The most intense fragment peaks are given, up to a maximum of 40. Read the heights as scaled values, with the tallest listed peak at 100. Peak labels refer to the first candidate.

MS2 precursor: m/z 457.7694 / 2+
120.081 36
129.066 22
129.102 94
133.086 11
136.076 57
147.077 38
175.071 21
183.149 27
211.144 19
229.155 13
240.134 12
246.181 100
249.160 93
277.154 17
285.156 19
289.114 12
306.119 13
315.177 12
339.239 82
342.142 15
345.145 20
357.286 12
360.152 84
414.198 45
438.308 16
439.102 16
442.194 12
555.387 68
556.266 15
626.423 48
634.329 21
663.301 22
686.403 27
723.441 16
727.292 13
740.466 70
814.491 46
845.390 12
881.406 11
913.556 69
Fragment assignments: 246.181 [y2 +KV], 555.387 [y5 +VPL], 626.423 [y6 +A], 740.466 [y7 +N], 175.071 [b2 +SS], 289.114 [b3 +N], 360.152 [b4 +A], 229.155 [y2-NH3], 438.308 [y4-H2O], 723.441 [y7-NH3], 342.142 [b4-H2O], 442.194 [b5-NH3], 147.077 [a2], 285.156 [int. NAV], 339.239 [int. PLK]
Possible peptides:
- SSNAVPLKV (prob. 99%)
Modifications: none | Calculated monoisotopic mass: 913.5233 Da | Intensity explained: 45% | Cleavages seen: 4 of 8 | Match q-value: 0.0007 | Protein's organism: Homo sapiens | Order not shown by the fragments: V5-L7, K8-V9

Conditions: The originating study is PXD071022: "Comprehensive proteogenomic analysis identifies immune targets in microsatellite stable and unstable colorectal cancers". The sample originates from Homo sapiens. Experimental condition: material: primary tumor tissue (colon); clinical group: colorectal adenocarcinoma; extract: HLA class I peptides (W6/32 immunoprecipitation). Keep in mind that nobody digested this sample with a protease before measuring it. Acquired on Orbitrap Ascend.